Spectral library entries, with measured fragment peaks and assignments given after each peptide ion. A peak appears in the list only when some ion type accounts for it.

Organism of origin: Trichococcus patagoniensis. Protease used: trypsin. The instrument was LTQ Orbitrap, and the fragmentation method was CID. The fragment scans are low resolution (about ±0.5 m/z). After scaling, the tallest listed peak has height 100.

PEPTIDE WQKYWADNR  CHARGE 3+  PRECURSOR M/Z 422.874
```text
289.2[100] = y2
475.2[60] = y4
404.3[57] = y3
413.0[55] = y6^2
540.6[43] = y8^2
476.8[43] = y7^2
489.7[29] = b7^2
159.1[21] = Imm-W
824.2[20] = y6
331.2[11] = y5^2
175.2[8] = y1
238.2[7] = y4^2
432.2[7] = b6^2
```
P(correct): 99%

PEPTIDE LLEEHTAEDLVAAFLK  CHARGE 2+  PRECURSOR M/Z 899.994
```text
890.7[100] = parent-18^2
1314.5[57] = y12
1177.7[38] = y11
1005.5[35] = y9
1315.7[30] = y12 13C
723.2[28] = b6
786.8[26] = y14^2
761.4[23] = y7
622.2[23] = b5
1076.3[22] = y10
1178.6[21] = y11 13C
478.1[20] = y4
713.3[18] = y13-18^2
1392.4[18] = b13
648.8[16] = y12-18^2
876.2[15] = y8
794.2[13] = b7
1250.7[10] = b11
843.5[8] = y15^2
1539.8[7] = b14
549.3[5] = y5
877.2[5] = y8 13C
1251.6[5] = b11 13C
```
P(correct): 90%

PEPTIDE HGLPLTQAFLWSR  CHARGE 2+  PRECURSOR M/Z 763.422
```text
1218.7[100] = y10
666.2[51] = y11^2
290.2[44] = b3-18
1219.7[26] = y10 13C
754.2[25] = parent-18^2
1008.3[25] = y8
610.2[22] = y10^2
1388.8[19] = y12
1331.5[12] = y11
495.6[10] = y8-18^2
1332.4[7] = y11 13C
308.2[7] = b3
907.4[3] = y7
601.1[3] = b6-18
```
P(correct): 99%

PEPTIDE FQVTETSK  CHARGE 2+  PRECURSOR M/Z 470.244
```text
664.2[100] = y6
275.9[30] = b2
565.2[25] = y5
258.9[12] = b2-17
374.9[9] = b3
458.1[6] = b4-18
396.6[2] = y7^2
665.2[1] = y6 13C
```
P(correct): 99%

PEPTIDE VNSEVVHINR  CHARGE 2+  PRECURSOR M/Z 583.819
```text
574.5[100] = parent-18^2
539.4[98] = y4
638.4[70] = y5
534.3[64] = y9^2
477.1[60] = y8^2
953.4[54] = y8
737.3[32] = y6
765.1[31] = b7
866.4[31] = y7
878.5[30] = b8
511.3[24] = b5-18
402.2[22] = y3
529.1[21] = b5
289.3[14] = y2
412.0[13] = b4-18
430.1[11] = b4
611.2[10] = b6-17
992.2[9] = b9
```
P(correct): 99%

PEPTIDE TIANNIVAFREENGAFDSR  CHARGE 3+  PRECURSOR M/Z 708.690
```text
955.7[100] = y17^2
749.6[28] = y13^2
691.0[11] = y12-18^2
699.8[11] = y12^2
920.1[10] = y16^2
637.5[8] = y17^3
932.0[8] = b17^2
806.1[3] = y14^2
262.3[3] = y2
```
P(correct): 99%